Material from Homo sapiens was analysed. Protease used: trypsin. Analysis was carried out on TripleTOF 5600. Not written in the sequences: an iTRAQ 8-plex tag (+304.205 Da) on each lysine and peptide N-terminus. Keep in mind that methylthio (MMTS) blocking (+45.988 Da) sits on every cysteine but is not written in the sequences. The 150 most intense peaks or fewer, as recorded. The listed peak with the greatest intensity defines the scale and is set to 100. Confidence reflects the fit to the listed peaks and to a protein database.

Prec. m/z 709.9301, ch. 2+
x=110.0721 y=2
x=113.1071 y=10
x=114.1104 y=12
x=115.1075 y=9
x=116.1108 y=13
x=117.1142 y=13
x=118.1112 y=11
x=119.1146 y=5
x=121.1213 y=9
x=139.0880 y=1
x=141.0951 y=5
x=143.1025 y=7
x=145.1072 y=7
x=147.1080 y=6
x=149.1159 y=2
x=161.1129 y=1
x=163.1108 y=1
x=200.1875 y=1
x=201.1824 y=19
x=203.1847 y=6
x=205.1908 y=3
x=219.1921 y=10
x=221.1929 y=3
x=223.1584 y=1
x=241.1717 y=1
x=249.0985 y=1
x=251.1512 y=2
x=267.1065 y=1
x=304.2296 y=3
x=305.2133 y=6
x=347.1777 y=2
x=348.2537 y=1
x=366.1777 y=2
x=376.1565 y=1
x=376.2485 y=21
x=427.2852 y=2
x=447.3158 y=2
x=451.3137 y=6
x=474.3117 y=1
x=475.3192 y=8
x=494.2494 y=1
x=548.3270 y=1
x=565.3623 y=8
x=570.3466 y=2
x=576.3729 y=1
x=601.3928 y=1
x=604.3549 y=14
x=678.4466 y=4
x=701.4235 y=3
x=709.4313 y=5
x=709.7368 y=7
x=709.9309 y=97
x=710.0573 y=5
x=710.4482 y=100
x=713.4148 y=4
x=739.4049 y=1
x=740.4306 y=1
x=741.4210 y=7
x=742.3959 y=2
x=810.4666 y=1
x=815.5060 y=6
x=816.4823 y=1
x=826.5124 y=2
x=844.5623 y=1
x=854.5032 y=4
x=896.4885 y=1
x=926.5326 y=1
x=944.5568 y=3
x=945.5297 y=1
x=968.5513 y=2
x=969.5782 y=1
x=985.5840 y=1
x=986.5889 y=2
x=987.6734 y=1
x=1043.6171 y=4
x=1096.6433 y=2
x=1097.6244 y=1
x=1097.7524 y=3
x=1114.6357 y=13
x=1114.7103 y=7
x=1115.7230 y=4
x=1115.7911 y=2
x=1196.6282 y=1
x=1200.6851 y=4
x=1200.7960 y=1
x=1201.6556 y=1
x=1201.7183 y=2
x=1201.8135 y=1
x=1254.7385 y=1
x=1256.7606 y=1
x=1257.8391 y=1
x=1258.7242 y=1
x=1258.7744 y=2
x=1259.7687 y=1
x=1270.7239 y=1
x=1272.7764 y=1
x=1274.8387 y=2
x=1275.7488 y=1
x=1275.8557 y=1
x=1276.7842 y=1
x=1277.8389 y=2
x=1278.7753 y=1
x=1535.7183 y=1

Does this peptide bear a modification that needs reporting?
Nope.

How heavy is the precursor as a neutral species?
That works out to 1417.846 Da: (m/z − 1.00728) × 2.

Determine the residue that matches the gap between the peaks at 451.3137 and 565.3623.
They sit 114.0486 apart, and that matches asparagine (N) (residue mass 114.0429).

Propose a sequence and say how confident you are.
AVEHINK
Probability: 99%

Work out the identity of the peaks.
y_1	451.3137
y_2	565.3623
y_3	678.4466
y_4	815.5060
y_5	944.5568
y_6	1043.6171
b_1	376.2485
b_2	475.3192
b_4	741.4210
b_5	854.5032
b_6	968.5513
y_5-H2O	926.5326
a_1	348.2537
a_3	576.3729
a_5	826.5124
precursor-NH3++	701.4235
precursor++	709.9309
int. VEH	366.1777
H immonium	110.0721
intact tag	305.2133
reporter ion	113.1071
reporter ion	114.1104
reporter ion	115.1075
reporter ion	116.1108
reporter ion	117.1142
reporter ion	118.1112
reporter ion	119.1146
reporter ion	121.1213